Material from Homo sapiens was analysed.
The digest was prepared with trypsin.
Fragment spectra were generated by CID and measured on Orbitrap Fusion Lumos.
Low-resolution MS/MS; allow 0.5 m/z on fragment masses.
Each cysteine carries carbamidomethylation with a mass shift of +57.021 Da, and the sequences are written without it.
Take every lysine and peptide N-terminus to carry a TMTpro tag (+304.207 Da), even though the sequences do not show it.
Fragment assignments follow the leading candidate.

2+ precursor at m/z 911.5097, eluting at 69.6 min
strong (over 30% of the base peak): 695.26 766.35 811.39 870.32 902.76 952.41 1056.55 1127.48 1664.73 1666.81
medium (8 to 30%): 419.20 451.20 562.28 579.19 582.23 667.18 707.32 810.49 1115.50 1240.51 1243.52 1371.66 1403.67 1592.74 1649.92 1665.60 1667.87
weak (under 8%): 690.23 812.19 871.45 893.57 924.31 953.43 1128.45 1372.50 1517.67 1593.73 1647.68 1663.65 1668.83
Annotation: 451.20 (y1), 579.19 (y2), 707.32 (y3), 870.32 (y4), 1056.55 (y5), 1127.48 (y6), 1240.51 (y7), 1403.67 (y8), 419.20 (b1), 582.23 (b2), 695.26 (b3), 766.35 (b4), 952.41 (b5), 1115.50 (b6), 1243.52 (b7), 1371.66 (b8), 562.28 (y2-NH3), 690.23 (y3-NH3), 667.18 (a3), 902.76 (p-H2O^2), 871.45 (y4 isotope), 953.43 (b5 isotope), 1128.45 (y6 isotope), 1372.50 (b8 isotope)
Assignment: NYLAWYQQK
Confidence: 0.99
Elemental formula: C74[13C]14H130N16[15N]4O21 | Calculated monoisotopic mass: 1821.0070 Da | Mass error: -1.2 ppm | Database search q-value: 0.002 | Observed mass: 1821.005 Da | Peptide ends: one end was not made by the enzyme | Order taken from the database: none